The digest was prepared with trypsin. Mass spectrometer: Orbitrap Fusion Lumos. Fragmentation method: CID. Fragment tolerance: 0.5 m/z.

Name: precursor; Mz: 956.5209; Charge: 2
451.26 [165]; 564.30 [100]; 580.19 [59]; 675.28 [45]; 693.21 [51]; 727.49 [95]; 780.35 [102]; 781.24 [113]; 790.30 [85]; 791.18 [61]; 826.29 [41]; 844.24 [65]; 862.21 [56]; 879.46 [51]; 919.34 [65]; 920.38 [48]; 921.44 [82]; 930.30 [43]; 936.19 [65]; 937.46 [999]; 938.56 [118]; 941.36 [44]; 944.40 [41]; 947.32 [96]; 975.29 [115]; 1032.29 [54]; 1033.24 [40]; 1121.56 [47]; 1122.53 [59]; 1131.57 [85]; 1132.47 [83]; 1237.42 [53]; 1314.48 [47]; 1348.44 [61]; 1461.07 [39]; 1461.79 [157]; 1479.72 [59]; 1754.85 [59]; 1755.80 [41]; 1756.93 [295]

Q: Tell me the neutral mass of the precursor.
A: 1911.027 Da, found by subtracting 1.00728 from the m/z and multiplying the difference by 2.

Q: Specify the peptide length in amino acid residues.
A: A total of 13 residues.

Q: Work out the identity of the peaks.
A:
937.46: y5
451.26: y1
1461.79: b12
938.56: y5 isotope
975.29: b8
564.30: y2
727.49: y3
844.24: b7-H2O
1348.44: b11
862.21: b7
826.29: y11²⁺

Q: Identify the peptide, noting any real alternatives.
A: LFQEDNDIPLYLK[TMTpro] 0.99

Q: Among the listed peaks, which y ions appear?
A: y1, y2, y3, y5 and y11.